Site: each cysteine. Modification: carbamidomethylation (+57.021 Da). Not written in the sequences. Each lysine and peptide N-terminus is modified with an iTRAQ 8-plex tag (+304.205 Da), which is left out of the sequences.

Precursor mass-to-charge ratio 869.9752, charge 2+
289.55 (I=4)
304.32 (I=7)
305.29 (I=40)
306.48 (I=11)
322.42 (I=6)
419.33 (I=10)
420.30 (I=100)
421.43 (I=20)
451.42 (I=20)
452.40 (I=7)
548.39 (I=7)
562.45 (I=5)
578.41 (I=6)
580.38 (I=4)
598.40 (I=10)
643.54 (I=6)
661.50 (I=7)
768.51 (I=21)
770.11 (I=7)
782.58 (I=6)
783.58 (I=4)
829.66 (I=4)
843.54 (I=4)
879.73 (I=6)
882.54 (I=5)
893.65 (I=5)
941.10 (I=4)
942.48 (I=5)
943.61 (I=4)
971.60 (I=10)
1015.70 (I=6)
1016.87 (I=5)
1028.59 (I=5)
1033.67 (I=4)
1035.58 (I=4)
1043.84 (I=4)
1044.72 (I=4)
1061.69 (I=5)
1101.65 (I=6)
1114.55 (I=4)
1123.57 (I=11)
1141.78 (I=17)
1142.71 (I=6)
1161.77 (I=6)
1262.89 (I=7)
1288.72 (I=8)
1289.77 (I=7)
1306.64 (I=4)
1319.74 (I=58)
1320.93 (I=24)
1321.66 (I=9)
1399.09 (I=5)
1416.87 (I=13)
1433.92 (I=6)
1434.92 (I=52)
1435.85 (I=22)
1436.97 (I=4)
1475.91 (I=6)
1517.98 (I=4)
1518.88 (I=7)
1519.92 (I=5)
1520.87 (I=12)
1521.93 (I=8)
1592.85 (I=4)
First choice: N[Deamidated]GTTYEGIFK (strong)
Molecular formula: C65[13C]14H123N17[15N]2O24
Share of listed intensity explained: 51%
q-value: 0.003
Neutral mass: 1737.936 Da
Assignments: 420.30 is b_1, 421.43 is b_1 M+1, 451.42 is y_1, 452.40 is y_1 M+1, 578.41 is b_3, 580.38 is y_2-H2O, 598.40 is y_2, 661.50 is b_4-H2O, 768.51 is y_4, 879.73 is y_5-H2O, 971.60 is b_6, 1028.59 is b_7, 1123.57 is b_8-H2O, 1141.78 is b_8, 1142.71 is b_8 M+1, 1161.77 is y_7, 1262.89 is y_8, 1288.72 is b_9, 1289.77 is b_9 M+1, 1319.74 is y_9, 1320.93 is y_9 M+1

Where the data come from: This sample is of Rattus rattus origin. Sample details: material: INS-1E insulinoma cells; strain: INS-1E. The digest was prepared with trypsin. The instrument was LTQ Orbitrap Velos, and the fragmentation method was CID. Expect fragment mass errors of up to 0.5 m/z.